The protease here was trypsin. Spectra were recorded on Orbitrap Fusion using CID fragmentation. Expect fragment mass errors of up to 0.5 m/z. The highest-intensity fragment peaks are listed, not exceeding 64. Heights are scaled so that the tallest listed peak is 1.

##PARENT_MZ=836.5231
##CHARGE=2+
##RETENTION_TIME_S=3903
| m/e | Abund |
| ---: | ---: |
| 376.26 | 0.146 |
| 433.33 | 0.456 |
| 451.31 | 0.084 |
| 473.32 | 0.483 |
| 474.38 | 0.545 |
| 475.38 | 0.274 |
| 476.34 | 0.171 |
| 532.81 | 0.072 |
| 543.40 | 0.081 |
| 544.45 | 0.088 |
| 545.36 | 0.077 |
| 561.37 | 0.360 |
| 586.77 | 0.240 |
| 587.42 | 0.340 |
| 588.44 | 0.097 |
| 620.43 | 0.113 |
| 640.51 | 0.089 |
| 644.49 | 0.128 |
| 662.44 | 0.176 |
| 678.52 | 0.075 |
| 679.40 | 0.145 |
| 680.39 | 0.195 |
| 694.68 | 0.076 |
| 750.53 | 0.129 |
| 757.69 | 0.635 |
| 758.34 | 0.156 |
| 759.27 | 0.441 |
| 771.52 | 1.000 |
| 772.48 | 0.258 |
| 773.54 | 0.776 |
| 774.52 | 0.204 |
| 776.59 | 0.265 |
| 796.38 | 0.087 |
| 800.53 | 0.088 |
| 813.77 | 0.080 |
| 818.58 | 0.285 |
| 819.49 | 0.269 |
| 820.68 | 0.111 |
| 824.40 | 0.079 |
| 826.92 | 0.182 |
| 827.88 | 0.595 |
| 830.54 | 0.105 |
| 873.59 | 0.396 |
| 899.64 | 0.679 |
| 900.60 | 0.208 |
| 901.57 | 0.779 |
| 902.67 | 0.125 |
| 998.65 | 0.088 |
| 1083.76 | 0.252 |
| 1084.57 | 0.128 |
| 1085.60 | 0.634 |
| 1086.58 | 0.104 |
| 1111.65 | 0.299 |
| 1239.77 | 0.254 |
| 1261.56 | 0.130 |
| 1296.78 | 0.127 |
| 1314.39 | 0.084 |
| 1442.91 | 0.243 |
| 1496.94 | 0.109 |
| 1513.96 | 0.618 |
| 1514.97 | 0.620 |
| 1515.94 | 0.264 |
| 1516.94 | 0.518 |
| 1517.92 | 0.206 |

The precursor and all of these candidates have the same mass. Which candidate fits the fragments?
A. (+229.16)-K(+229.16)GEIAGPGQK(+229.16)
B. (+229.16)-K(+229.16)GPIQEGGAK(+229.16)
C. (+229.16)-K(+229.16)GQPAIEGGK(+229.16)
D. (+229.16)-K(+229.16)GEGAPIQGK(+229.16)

The answer is D. Count the b and y ions that match: 10 for A, 9 for B, 11 for C and 18 for D.

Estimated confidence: secure
Annotated peaks:
y5	771.52
b5	901.57
b3	773.54
y7	899.64
y9	1085.60
p-H2O(2+)	827.88
y2	433.33
y3	561.37
b1	587.42
b7	1111.65
y5 13C	772.48
b8	1239.77
a7	1083.76
y7 13C	900.60
b3 13C	774.52
y1	376.26
b2	644.49
b9	1296.78
b5 13C	902.67
b8(2+)	620.43
b4	830.54
y9 13C	1086.58
b1 13C	588.44
b6	998.65
y3-NH3	544.45
b5(2+)	451.31
y3-H2O or y9(2+)	543.40
y6-H2O	824.40